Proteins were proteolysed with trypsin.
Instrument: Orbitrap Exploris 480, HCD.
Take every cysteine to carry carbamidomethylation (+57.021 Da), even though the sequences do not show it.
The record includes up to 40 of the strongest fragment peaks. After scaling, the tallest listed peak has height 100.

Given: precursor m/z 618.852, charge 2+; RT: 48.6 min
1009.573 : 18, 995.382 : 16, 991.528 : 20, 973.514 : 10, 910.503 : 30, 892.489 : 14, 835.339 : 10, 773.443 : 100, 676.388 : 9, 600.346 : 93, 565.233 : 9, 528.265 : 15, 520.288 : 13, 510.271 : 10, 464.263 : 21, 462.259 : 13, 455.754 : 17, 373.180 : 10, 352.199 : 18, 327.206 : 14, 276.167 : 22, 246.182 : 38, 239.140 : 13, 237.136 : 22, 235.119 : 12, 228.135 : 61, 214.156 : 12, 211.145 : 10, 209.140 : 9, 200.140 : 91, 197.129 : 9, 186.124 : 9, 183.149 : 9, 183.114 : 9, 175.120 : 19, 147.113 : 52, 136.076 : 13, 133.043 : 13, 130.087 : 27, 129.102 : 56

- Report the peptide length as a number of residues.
  A total of 11 residues.

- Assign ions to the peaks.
  - y7, 773.443
- a2, 200.140
- b2, 228.135
- y1-H2O, 129.102
- y1, 147.113
- y2, 246.182
- y8, 910.503
- y1-NH3, 130.087
- internal-VH, 237.136
- b4, 464.263
- b9, 991.528
- y9, 1009.573
- y8^2, 455.754
- internal-PTISE, 528.265
- y8-H2O, 892.489
- b3, 327.206
- y4, 462.259
- internal-HP, 235.119
- b9-H2O, 973.514
- internal-VH-CO, 209.140
- y6, 676.388

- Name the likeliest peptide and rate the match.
  NIVHPTISEVK - 99%

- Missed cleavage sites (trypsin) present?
  There are none.

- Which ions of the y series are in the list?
  y1, y2, y4, y6, y7, y8 and y9.